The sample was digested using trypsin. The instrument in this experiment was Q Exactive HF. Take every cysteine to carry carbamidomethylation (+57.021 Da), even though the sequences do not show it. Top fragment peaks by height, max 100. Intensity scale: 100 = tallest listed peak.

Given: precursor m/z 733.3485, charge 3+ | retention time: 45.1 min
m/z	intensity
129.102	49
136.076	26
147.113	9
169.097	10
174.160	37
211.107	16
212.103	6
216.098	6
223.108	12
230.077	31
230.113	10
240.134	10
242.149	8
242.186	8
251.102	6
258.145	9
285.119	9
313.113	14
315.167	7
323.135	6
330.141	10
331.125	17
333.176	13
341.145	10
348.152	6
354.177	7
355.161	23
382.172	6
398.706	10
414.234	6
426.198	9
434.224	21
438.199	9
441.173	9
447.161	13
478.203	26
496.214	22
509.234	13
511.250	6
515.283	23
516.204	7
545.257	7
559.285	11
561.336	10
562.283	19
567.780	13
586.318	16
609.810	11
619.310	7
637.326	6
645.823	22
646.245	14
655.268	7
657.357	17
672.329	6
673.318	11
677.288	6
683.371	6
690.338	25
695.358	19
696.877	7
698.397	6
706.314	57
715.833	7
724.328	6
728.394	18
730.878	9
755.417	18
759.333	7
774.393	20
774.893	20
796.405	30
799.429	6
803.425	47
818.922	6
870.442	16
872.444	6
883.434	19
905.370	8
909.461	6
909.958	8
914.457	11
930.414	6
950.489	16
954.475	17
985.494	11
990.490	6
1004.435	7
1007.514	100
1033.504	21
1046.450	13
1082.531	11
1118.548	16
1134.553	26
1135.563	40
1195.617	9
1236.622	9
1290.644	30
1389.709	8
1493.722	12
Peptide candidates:
#1 YSQ[Deamidated]GN[Deamidated]VSAVGVTYDGHTALTR - 85%
#2 YSQGN[Deamidated]VSAVGVTYDGHTALTR picked at isotope +1 - 5%
Deamidation and a 13C precursor both add about 1 Da.
PTMs: deamidation on Q3 and deamidation on N5 | Molecular formula: C94H144N26O35 | Calculated mass: 2197.0287 Da | Bonds covered: 12 of 20 | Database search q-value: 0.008 | Order not fixed by the main ion series: Y1-S2, G4-V6, G10-V11, T17-R21
Peak annotations (best match): 561.34 [y5+], 698.40 [y6+], 755.42 [y7+], 870.44 [y8+], 1033.50 [y9+], 1134.55 [y10+], 567.78 [y10++], 1290.64 [y12+], 645.82 [y12++], 1389.71 [y13+], 695.36 [y13++], 730.88 [y14++], 774.39 [y15++], 909.96 [y18++], 251.10 [b2+], 872.44 [y17-H2O++], 223.11 [a2+], 136.08 [Imm-Y], 774.89 [y15++ isotope]